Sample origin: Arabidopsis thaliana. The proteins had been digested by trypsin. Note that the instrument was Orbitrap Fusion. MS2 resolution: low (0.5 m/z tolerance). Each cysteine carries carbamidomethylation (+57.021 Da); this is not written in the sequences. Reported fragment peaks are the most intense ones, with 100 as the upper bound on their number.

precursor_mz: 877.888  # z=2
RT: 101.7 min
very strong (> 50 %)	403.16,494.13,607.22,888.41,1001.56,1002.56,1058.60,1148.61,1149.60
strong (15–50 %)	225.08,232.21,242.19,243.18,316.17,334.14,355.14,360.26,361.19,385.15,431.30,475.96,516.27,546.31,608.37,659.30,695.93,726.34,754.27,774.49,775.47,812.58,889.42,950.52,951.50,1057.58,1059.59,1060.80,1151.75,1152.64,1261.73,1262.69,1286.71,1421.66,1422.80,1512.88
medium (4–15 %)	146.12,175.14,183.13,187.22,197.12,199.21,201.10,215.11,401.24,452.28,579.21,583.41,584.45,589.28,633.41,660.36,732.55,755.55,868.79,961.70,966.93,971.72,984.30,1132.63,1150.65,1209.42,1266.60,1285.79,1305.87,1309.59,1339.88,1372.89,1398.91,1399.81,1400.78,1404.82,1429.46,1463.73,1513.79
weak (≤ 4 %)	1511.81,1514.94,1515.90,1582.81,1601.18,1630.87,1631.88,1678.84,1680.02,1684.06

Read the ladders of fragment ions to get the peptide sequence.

The precursor is at m/z 877.888, its charge is 2+, and its neutral mass is 1753.761 Da.

Beginning at water plus a proton (19.018), read the y ions from the C-terminus:
y1 175.14: +156.12 = R
y2 232.21: +57.07 = G
y? 360.26: +128.05 = a gap, perhaps K/Q, or A + G
y? 431.30: +71.04 = A
y? 546.31: +115.01 = D
y? 659.30: +112.99 = L/I
y? 774.49: +115.19 = D
y? 888.41: +113.92 = N
y? 1001.56: +113.15 = L/I
y? 1148.61: +147.05 = F
y? 1261.73: +113.12 = L/I
y? 1421.66: +159.93 = C(+57.02)
What is left from the last y ion to MH+: 333.11 = a gap, perhaps F + W, or M(+15.99) + W

From a start of one proton (1.007), the b ions read from the N-terminal end:
b2 334.14: +333.13 = a gap, perhaps F + W, or M(+15.99) + W
b3 494.13: +159.99 = C(+57.02)
b4 607.22: +113.09 = L/I
b5 754.27: +147.05 = F
b? 1209.42: +455.15 = an unread stretch

Together the steps give <333.13>CLFLNDLDA<128.05>GR, with each open stretch written as its mass. L stands for leucine or isoleucine, which have the same mass.

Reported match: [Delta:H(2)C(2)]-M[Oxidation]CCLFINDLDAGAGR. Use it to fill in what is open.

333.13 = [Delta:H(2)C(2)]-M[Oxidation]C[Carbamidomethyl] (calculated 333.082)
128.05 = GA (calculated 128.059)
Whole peptide: calculated 1753.759 Da, measured 1753.761.

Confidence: very likely
Peaks accounted for: 175.14 y1+ +R; 232.21 y2+ +G; 360.26 y4+ +GA; 431.30 y5+ +A; 546.31 y6+ +D; 659.30 y7+ +L; 774.49 y8+ +D; 888.41 y9+ +N; 1001.56 y10+ +I; 1148.61 y11+ +F; 1261.73 y12+ +L; 1421.66 y13+ +C; 334.14 b2+ +[Delta:H(2)C(2)]-M[Oxidation]C; 494.13 b3+ +C; 607.22 b4+ +L; 754.27 b5+ +F; 1209.42 b9+; 215.11 y2-NH3+; 1404.82 y13-NH3+; 316.17 b2-H2O+; 589.28 b4-H2O+; 146.12 a1+; 579.21 a4+; 726.34 a5+; 868.79 p-H2O++; 608.37 b4+ M+1; 660.36 y7+ M+1; 889.42 y9+ M+1; 1002.56 y10+ M+1; 1149.60 y11+ M+1; 1422.80 y13+ M+1